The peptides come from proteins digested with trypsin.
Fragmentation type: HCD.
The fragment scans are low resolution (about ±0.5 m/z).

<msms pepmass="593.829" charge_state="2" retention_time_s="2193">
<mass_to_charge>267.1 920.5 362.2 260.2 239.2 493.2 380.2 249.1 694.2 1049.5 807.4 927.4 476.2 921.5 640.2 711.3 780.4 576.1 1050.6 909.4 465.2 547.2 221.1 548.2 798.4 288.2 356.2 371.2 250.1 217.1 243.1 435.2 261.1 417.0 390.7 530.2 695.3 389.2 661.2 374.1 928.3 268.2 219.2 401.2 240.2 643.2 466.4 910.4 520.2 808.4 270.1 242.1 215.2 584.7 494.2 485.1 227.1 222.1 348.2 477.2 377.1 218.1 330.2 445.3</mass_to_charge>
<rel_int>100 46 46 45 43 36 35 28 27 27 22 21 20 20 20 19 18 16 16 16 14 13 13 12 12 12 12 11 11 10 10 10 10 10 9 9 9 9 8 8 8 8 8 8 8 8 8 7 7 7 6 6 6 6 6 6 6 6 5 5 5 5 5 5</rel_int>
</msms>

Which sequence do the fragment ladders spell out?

The neutral mass calculated from the precursor m/z 593.829 and charge 2+ is 1185.643 Da.

y ladder, read from the C-terminal end, beginning with water plus a proton (19.018):
y2 260.2: +241.2 = a gap consistent with K/Q + L/I
y3 389.2: +129.0 = E
y4 476.2: +87.0 = S
y5 547.2: +71.0 = A
y6 694.2: +147.0 = F
y7 807.4: +113.2 = L/I
y8 920.5: +113.1 = L/I
y9 1049.5: +129.0 = E
From the last y ion to the intact peptide (MH+): 137.2 = H

b-ion series, N-terminus onward, starting at 1.007 (a proton):
b2 267.1: +266.1 = a gap consistent with E + H
b3 380.2: +113.1 = L/I
b4 493.2: +113.0 = L/I
b5 640.2: +147.0 = F
b6 711.3: +71.1 = A
b7 798.4: +87.1 = S
b8 927.4: +129.0 = E
Difference between MH+ less water and the last b ion: 241.2 = a gap consistent with K/Q + L/I

These singly charged ions give only part of the sequence: HELLFASE[241.2 Da]. Leu and Ile weigh the same, so both are written L.

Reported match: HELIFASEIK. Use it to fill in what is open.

241.2 Da is IK, whose residues add up to 241.179.
Calculated mass 1185.639 Da; observed 1185.643 Da.

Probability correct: 0.99
Labelled peaks: 239.2 [a(2)], 242.1 [y(2)-H2O], 243.1 [y(2)-NH3], 249.1 [b(2)-H2O], 260.2 [y(2)], 267.1 [b(2)], 356.2 [b(6)^2+], 362.2 [b(3)-H2O], 380.2 [b(3)], 389.2 [y(3)], 465.2 [a(4)], 476.2 [y(4)], 477.2 [y(4) isotope], 493.2 [b(4)], 494.2 [b(4) isotope], 530.2 [y(5)-NH3], 547.2 [y(5)], 584.7 [precursor-H2O^2+], 640.2 [b(5)], 694.2 [y(6)], 695.3 [y(6) isotope], 711.3 [b(6)], 780.4 [b(7)-H2O], 798.4 [b(7)], 807.4 [y(7)], 808.4 [y(7) isotope], 909.4 [b(8)-H2O], 920.5 [y(8)], 921.5 [y(8) isotope], 927.4 [b(8)], 928.3 [b(8) isotope], 1049.5 [y(9)], 1050.6 [y(9) isotope]